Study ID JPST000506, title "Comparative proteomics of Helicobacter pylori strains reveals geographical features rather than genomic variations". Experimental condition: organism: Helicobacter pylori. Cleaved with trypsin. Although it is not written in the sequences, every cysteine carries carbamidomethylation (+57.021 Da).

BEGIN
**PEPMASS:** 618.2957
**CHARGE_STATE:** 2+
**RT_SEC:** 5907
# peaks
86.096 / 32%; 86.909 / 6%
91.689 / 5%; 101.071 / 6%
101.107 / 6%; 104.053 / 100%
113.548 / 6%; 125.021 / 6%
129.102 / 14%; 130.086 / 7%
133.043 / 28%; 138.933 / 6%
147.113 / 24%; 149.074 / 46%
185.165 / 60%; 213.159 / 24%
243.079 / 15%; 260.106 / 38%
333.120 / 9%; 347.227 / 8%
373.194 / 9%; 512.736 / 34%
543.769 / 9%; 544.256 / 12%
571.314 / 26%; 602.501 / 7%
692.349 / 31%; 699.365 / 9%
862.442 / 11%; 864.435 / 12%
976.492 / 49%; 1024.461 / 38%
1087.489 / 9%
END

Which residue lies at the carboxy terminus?
K = lysine.

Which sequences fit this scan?
MQNYQSHSIK
Assignment confidence: 99%

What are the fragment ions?
147.113 y1
347.227 y3
571.314 y5
699.365 y6
862.442 y7
976.492 y8
260.106 b2
129.102 y1-H2O
130.086 y1-NH3
543.769 y9-H2O++
544.256 y9-NH3++
243.079 b2-NH3
86.096 imm. L/I
101.071 imm. Q
101.107 imm. K
104.053 imm. M